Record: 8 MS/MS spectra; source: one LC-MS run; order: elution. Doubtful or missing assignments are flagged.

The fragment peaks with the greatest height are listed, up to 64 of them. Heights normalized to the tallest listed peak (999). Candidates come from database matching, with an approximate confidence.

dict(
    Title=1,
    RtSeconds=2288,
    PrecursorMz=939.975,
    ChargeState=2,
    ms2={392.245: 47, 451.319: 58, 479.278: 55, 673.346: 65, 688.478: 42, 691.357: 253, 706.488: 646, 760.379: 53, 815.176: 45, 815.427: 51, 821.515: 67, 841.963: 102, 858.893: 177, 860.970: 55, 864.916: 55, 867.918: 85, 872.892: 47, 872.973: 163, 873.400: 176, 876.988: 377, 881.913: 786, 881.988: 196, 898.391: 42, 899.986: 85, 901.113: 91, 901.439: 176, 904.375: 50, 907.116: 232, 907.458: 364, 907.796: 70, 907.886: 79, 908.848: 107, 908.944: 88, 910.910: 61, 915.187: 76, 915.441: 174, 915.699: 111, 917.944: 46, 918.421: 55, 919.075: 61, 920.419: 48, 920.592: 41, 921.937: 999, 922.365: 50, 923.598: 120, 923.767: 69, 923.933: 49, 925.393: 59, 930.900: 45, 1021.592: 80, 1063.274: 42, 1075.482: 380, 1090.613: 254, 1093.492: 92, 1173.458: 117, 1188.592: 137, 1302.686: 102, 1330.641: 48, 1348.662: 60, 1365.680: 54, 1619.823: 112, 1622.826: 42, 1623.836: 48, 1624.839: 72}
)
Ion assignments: y1 451.319, y3 706.488, y4 821.515, y6 1021.592, y7 1188.592, b1 392.245, b2 479.278, b4 691.357, b8 1173.458, y3-H2O 688.478, y7-H3PO4 1090.613, y9-H3PO4 1302.686, b4-H2O 673.346, b5-H3PO4 760.379, b8-H3PO4 1075.482, b10-H3PO4 1330.641
Match: [+304.2071]-SSPDS[+79.9663]AEDVRK[+304.2071]
Estimated confidence: 0.99
Lower-ranked matches: none
Formula: C63[13C]14H130N17[15N]4O30P | Bond coverage: 7 of 10 | Measured neutral mass: 1877.935 Da

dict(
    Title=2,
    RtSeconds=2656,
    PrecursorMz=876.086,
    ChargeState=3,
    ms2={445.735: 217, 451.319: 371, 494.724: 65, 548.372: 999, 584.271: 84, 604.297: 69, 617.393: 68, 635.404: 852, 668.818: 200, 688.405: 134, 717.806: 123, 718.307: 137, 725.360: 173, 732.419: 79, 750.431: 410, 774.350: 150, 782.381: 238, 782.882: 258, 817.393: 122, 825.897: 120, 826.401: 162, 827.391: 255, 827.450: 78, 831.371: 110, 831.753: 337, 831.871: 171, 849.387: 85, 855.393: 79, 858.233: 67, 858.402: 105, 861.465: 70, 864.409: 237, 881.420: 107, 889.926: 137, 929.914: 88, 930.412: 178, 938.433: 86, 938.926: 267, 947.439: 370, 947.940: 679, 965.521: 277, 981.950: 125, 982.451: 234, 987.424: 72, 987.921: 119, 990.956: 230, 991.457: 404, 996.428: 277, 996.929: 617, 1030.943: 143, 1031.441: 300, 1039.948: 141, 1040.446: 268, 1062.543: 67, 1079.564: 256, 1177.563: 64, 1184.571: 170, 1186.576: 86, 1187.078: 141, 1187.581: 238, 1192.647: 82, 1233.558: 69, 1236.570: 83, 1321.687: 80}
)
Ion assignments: y1 451.319, y2 548.372, y3 635.404, y4 750.431, y6 965.521, y7 1079.564, y8 1192.647, y9 1321.687, b6²⁺ 494.724, b10²⁺ 717.806, b11²⁺ 774.350, b12²⁺ 831.371, b15²⁺ 996.428, b16²⁺ 1039.948, y3-H2O 617.393, y4-H2O 732.419, y5-NH3 861.465, y7-NH3 1062.543, y16-NH3²⁺ 991.457, b4-H3PO4 688.405, b6-H3PO4²⁺ 445.735, b9-H3PO4²⁺ 604.297, b10-H3PO4²⁺ 668.818, b11-H3PO4²⁺ 725.360, b12-H3PO4²⁺ 782.381, b13-H3PO4²⁺ 825.897, b14-H3PO4²⁺ 889.926, b14-H2O²⁺ 929.914, b15-H3PO4²⁺ 947.439, b15-H2O²⁺ 987.424, b15-NH3²⁺ 987.921, b16-H3PO4²⁺ 990.956, b16-H2O²⁺ 1030.943, b10²⁺ 13C 718.307, b12-H3PO4²⁺ 13C 782.882, b13-H3PO4²⁺ 13C 826.401, b12²⁺ 13C 831.871, b14-H2O²⁺ 13C 930.412, b15-H3PO4²⁺ 13C 947.940, b15²⁺ 13C 996.929, b16-H2O²⁺ 13C 1031.441, b16²⁺ 13C 1040.446
Match: [+304.2071]-RS[+79.9663]ASSDTSEELNSQDSPK[+304.2071]
Estimated confidence: 0.65
Lower-ranked matches: [+304.2071]-RSASS[+79.9663]DTSEELNSQDSPK[+304.2071] (confidence 0.15); [+304.2071]-RSAS[+79.9663]SDTSEELNSQDSPK[+304.2071] (confidence 0.15)
Measured neutral mass: 2625.236 Da

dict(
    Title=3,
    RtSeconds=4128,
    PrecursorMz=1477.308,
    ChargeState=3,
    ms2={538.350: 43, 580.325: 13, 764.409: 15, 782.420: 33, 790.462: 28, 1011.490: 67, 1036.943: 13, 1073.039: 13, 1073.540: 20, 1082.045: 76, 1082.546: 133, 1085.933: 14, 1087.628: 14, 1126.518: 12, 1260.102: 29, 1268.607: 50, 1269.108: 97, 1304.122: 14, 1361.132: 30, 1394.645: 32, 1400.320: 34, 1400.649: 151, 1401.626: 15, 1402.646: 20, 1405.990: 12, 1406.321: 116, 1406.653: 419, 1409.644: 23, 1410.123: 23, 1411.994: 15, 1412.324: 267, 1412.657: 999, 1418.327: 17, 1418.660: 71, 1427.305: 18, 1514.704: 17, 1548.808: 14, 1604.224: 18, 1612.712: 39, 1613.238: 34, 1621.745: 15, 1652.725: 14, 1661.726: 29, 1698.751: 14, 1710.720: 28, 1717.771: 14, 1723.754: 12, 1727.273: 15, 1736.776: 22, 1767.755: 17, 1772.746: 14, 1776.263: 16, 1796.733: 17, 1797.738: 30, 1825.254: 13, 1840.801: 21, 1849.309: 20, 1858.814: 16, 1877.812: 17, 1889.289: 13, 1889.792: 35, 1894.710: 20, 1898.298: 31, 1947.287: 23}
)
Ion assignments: y2 538.350, y4 782.420, y6 1011.490, y7 1126.518, y12 1894.710, b3 580.325, b5 790.462, b8 1087.628, b13 1548.808, y4-H2O 764.409, y10-H3PO4 1514.704, y12-H3PO4 1796.733, b18-NH3²⁺ 1073.039, b18-NH3²⁺ 13C 1073.540, y12-H3PO4 13C 1797.738
Match: [+304.2071]-SSTPLPTVSSSAENTRQNGSNDS[+79.9663]DRYS[+79.9663]DNDEDSK[+304.2071] picked at isotope +1
Estimated confidence: 0.35
Lower-ranked matches: [+304.2071]-SSTPLPTVS[+79.9663]SSAENTRQN[+0.9840]GSNDSDRYS[+79.9663]DNDEDSK[+304.2071] (confidence 0.30); other (confidence 0.35)
Measured neutral mass: 4428.902 Da (M+1 peak)

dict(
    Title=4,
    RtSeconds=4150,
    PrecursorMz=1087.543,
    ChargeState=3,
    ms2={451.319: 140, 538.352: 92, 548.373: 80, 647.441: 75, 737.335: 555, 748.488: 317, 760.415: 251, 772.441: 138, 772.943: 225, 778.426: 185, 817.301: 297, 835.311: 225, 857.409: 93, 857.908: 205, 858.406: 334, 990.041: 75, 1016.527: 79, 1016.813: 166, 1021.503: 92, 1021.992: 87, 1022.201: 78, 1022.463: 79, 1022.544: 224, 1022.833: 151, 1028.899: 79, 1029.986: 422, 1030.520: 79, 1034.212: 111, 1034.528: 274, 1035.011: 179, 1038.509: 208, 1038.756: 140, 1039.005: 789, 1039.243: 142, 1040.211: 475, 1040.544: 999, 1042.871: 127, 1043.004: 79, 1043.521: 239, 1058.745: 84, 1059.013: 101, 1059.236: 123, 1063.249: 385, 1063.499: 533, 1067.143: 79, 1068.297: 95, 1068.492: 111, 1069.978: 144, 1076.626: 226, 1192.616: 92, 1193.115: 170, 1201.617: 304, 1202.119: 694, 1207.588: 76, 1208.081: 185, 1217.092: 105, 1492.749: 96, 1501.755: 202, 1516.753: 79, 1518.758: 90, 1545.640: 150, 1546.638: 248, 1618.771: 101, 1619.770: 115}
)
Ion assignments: y1 451.319, y2 538.352, y4 748.488, y8 1076.626, y12²⁺ 772.441, b5-H3PO4 760.415, b13-H3PO4²⁺ 857.908, b16-H3PO4²⁺ 1043.004, a3 548.373, y12²⁺ 13C 772.943, b13-H3PO4²⁺ 13C 858.406
Match: [+304.2071]-LGTS[+79.9663]DGEEERQEPRVDAGAEPISK[+304.2071] picked at isotope +2
Estimated confidence: 0.60
Lower-ranked matches: [+304.2071]-LGT[+79.9663]SDGEEERQEPRVDAGAEPISK[+304.2071] picked at isotope +2 (confidence 0.25)
Measured neutral mass: 3259.607 Da (M+2 peak)

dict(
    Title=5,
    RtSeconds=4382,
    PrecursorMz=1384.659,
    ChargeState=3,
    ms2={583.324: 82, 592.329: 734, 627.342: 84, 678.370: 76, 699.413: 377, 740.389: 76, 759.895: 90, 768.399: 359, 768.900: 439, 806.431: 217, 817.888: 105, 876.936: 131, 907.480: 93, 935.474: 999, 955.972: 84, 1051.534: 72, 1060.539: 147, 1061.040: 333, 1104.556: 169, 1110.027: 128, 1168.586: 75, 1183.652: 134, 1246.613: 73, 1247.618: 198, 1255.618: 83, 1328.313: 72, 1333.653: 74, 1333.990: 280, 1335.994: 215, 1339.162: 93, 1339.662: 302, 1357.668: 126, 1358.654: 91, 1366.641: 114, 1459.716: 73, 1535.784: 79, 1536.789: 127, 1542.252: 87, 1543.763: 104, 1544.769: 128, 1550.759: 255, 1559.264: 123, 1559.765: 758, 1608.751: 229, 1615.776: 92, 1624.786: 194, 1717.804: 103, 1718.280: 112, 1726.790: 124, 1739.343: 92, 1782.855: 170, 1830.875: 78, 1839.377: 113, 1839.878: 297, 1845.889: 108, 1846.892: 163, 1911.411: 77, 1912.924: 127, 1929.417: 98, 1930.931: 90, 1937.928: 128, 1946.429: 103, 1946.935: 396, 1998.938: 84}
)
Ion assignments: y7 699.413, y12 1183.652, y12²⁺ 592.329, b4 678.370, b5 806.431, b6 935.474, b9 1247.618, b12 1543.763, b16 1845.889, y12-H2O²⁺ 583.324, y16-H3PO4 1535.784, y16-H3PO4²⁺ 768.399, y22-H3PO4²⁺ 1060.539, y29-H3PO4²⁺ 1339.162, y33-H3PO4²⁺ 1559.264, b10-H2O 1357.668, b10-NH3 1358.654, a6 907.480, y16-H3PO4²⁺ 13C 768.900, y22-H3PO4²⁺ 13C 1061.040, y29-H3PO4²⁺ 13C 1339.662, y16-H3PO4 13C 1536.789, b12 13C 1544.769, y33-H3PO4²⁺ 13C 1559.765, b16 13C 1846.892
Match: [+304.2071]-ANSTQEPSQQPASSGASPLSASEGPES[+79.9663]PGSSRPSVAGLR picked at isotope +2
Estimated confidence: 0.85
Lower-ranked matches: other (confidence 0.15)
Formula: C161[13C]7H275N50[15N]2O68P | Bond coverage: 8 of 38 | Measured neutral mass: 4150.955 Da (M+2 peak)

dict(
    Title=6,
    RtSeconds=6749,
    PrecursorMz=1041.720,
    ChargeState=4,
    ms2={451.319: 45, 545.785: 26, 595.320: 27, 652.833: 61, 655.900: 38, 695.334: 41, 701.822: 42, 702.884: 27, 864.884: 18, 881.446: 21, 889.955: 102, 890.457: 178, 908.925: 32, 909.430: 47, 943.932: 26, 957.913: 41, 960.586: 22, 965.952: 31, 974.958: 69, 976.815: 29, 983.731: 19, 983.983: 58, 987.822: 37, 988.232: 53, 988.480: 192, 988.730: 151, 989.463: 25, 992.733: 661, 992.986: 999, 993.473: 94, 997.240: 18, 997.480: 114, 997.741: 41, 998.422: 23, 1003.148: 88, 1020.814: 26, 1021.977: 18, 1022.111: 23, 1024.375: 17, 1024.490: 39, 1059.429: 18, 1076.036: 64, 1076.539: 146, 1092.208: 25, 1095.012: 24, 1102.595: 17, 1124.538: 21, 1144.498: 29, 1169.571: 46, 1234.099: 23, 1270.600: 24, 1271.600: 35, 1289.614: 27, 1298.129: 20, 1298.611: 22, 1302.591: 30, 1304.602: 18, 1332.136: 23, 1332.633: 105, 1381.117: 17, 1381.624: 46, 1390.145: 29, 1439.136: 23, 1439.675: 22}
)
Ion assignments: y12²⁺ 702.884, y16²⁺ 889.955, y20²⁺ 1076.036, y25²⁺ 1381.117, b3 695.334, b9²⁺ 701.822, y16-NH3²⁺ 881.446, y21-H2O²⁺ 1124.538, y25-H3PO4²⁺ 1332.136, b7-H3PO4²⁺ 545.785, b8-H3PO4²⁺ 595.320, b9-H3PO4²⁺ 652.833, b12-H3PO4²⁺ 864.884, b14-H3PO4²⁺ 957.913, y16²⁺ 13C 890.457, y20²⁺ 13C 1076.539, y25-H3PO4²⁺ 13C 1332.633, y25²⁺ 13C 1381.624
Match: [+304.2071]-TC[+57.0215]EGRLS[+79.9663]VDS[+79.9663]QEADSGLDSGTERFPSISESLVNR picked at isotope +1
Estimated confidence: 0.55
Lower-ranked matches: other (confidence 0.45)
Measured neutral mass: 4162.851 Da (M+1 peak)

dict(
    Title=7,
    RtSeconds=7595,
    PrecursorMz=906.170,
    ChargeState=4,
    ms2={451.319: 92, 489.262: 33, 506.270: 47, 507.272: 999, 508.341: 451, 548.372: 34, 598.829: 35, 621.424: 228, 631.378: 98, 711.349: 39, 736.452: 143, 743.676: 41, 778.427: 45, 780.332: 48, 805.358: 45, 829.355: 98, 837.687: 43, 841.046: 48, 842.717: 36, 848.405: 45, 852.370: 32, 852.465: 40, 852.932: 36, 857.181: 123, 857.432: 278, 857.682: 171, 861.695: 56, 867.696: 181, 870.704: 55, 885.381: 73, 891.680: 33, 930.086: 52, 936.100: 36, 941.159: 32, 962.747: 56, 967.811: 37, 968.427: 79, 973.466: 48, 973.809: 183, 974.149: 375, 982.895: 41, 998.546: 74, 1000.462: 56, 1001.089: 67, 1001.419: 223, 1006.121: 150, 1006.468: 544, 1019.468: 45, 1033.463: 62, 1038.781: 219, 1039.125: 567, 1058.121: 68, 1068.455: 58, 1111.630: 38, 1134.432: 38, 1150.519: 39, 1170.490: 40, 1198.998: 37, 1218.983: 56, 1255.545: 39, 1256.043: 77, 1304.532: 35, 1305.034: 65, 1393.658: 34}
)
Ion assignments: y1 451.319, y2 508.341, y3 621.424, y4 736.452, y6 998.546, y7 1111.630, y9 1393.658, b2 507.272, b8²⁺ 778.427, b13³⁺ 743.676, b15³⁺ 837.687, b18³⁺ 962.747, b19³⁺ 1001.089, b20³⁺ 1038.781, b2-H2O 489.262, b6-H3PO4²⁺ 631.378, b19³⁺ 13C 1001.419
Match: [+304.2071]-SDPRK[+304.2071]S[+79.9663]PVFS[+79.9663]DEDS[+79.9663]DLDFDIGK[+304.2071]
Estimated confidence: 0.85
Lower-ranked matches: other (confidence 0.15)
Formula: C130[13C]21H239N30[15N]6O59P3 | Bond coverage: 9 of 21 | Measured neutral mass: 3620.651 Da

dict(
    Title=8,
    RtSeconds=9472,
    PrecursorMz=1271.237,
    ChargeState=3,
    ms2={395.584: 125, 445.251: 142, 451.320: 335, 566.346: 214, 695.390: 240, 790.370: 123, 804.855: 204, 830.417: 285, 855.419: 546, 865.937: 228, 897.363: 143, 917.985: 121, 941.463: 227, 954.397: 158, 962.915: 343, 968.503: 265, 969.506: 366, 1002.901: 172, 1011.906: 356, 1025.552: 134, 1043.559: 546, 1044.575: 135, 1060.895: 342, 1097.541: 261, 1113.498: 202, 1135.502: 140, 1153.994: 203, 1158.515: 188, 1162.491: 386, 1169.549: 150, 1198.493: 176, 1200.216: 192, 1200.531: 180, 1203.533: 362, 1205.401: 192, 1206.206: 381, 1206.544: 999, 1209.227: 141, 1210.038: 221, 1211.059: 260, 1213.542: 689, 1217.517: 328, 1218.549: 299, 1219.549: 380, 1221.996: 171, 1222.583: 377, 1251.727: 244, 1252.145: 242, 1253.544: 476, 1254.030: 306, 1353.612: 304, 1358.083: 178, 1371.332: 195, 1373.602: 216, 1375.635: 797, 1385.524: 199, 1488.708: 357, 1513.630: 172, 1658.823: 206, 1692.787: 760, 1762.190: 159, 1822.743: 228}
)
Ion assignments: y1 451.320, y2 566.346, y3 695.390, y4 855.419, y5 968.503, y6 1097.541, y8 1375.635, y9 1488.708, y11 1658.823, b5 941.463, b7 1203.533, b13 1822.743, y17-NH3²⁺ 1158.515, b9-H2O 1373.602, y5 13C 969.506
Match: [+304.2071]-NLS[+79.9663]LEDM[+15.9949]STSDDNC[+57.0215]VAGLIDYELC[+57.0215]EDK[+304.2071] picked at isotope +1
Estimated confidence: 0.85
Lower-ranked matches: other (confidence 0.15)
Formula: C142[13C]14H251N34[15N]4O63PS3 | Bond coverage: 12 of 26 | Measured neutral mass: 3810.689 Da (M+1 peak)

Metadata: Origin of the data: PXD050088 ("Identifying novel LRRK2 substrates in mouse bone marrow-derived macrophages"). Organism of origin: Mus musculus. The sample: material: bone marrow-derived macrophages. Enzyme used for proteolysis: trypsin. Acquisition: CID on Orbitrap Eclipse.